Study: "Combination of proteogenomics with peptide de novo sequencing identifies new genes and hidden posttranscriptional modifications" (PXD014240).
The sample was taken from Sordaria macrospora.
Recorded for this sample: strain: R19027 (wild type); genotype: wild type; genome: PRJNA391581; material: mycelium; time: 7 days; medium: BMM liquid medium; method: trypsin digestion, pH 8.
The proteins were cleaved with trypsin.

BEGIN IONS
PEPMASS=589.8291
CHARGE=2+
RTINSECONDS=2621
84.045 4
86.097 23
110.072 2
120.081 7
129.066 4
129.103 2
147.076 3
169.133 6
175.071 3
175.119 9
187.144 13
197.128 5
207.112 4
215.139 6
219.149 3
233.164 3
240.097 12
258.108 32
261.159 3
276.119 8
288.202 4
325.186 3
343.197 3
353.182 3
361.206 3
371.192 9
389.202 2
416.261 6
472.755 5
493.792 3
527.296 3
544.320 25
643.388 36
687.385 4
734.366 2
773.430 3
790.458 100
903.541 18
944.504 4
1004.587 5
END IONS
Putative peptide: SSTIFVQQLR
Conf.: confident
Elemental formula: C52H87N15O16
Calculated monoisotopic mass: 1177.6455 Da
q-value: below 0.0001
Observed mass: 1177.644 Da
Assignments: y6 = 790.458, y5 = 643.388, b3-H2O = 258.108, y4 = 544.320, L/I immonium = 86.097, y7 = 903.541, internal-TI-CO = 187.144, y1 = 175.119, b4-H2O = 371.192, b3 = 276.119, F immonium = 120.081, y3 = 416.261, internal-TI = 215.139, internal-TI-H2O = 197.128, y8 = 1004.587, y2 = 288.202, Q-NH3 immonium = 84.045, y6-NH3 = 773.430, internal-IF-CO = 233.164, internal-IF = 261.159, a2 = 147.076, b2 = 175.071, a4 = 361.206, y4-NH3 = 527.296, y8-H2O²⁺ = 493.792, b4 = 389.202